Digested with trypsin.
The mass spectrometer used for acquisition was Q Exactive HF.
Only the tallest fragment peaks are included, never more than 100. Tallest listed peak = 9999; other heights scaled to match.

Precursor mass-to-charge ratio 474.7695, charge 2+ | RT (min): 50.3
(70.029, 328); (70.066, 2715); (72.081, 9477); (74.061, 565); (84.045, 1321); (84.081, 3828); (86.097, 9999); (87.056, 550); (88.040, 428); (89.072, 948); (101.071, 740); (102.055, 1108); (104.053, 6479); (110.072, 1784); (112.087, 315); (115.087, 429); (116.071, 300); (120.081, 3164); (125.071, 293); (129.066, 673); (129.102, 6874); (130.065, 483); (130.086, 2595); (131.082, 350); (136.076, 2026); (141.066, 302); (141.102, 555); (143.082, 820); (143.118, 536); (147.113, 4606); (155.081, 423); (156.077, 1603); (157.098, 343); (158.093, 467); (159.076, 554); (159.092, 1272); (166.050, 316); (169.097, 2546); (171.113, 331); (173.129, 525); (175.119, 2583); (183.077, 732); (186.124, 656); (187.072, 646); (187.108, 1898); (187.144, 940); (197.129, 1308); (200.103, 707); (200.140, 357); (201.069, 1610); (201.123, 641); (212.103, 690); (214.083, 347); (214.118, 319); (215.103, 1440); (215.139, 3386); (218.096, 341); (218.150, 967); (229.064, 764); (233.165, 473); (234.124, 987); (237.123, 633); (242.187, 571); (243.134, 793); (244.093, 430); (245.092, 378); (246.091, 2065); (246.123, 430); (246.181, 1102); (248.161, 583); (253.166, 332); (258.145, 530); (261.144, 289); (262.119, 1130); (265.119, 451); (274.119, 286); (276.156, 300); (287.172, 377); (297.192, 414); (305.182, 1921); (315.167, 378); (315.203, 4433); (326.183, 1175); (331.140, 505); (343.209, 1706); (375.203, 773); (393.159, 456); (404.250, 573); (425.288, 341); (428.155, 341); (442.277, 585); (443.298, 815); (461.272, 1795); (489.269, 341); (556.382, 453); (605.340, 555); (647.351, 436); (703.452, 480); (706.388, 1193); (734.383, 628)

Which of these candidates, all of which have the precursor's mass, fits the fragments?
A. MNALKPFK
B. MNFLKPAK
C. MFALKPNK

B, MNFLKPAK. Matches (b and y ions) = 3 for A, 8 for B and 1 for C.

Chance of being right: 0.99
Marked peaks:
70.066  immonium P
84.081  immonium K-NH3
86.097  immonium L/I
87.056  immonium N
104.053  immonium M
120.081  immonium F
129.102  y1-H2O
130.086  y1-NH3
147.113  y1
200.140  y2-H2O
201.123  y2-NH3
218.096  a2
218.150  y2
229.064  b2-NH3
246.091  b2
297.192  y3-H2O
315.203  y3
375.203  int NFL
393.159  b3
425.288  y4-H2O
443.298  y4
556.382  y5
703.452  y6
Looks chimeric with: VDSWGVGTK, charge 2, m/z 474.74; its peaks: b2 215.103, y2 248.161, y3 305.182, y4 404.250, y5 461.272, y6 647.351, y7 734.383